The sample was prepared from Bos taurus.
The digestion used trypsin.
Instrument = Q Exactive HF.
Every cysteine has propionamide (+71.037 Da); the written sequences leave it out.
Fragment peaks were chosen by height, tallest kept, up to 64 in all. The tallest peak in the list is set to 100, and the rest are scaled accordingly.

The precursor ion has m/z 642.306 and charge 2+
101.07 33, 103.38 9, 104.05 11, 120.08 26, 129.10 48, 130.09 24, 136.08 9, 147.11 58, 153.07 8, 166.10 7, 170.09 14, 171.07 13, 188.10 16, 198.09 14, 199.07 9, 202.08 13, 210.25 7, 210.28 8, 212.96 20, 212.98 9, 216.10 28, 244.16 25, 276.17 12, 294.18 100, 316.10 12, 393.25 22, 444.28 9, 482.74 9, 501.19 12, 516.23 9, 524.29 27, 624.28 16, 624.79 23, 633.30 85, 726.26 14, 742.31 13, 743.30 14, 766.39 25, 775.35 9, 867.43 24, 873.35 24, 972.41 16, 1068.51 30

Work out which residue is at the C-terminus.
It is lysine (K).

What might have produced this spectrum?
{"QSSNTNQMVFK": "near certain, 99%"}

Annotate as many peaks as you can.
101.07 -> a1 | 104.05 -> imm M | 120.08 -> imm F | 129.10 -> y1-18 | 130.09 -> y1-17 | 147.11 -> y1 | 188.10 -> a2 | 198.09 -> b2-18 | 199.07 -> b2-17 | 202.08 -> int(SN) | 216.10 -> b2 | 276.17 -> y2-18 | 294.18 -> y2 | 393.25 -> y3 | 501.19 -> b5-17 | 524.29 -> y4 | 633.30 -> precursor-18^2 | 742.31 -> b7-18 | 743.30 -> b7-17 | 766.39 -> y6 | 867.43 -> y7 | 873.35 -> b8-18 | 972.41 -> b9-18 | 1068.51 -> y9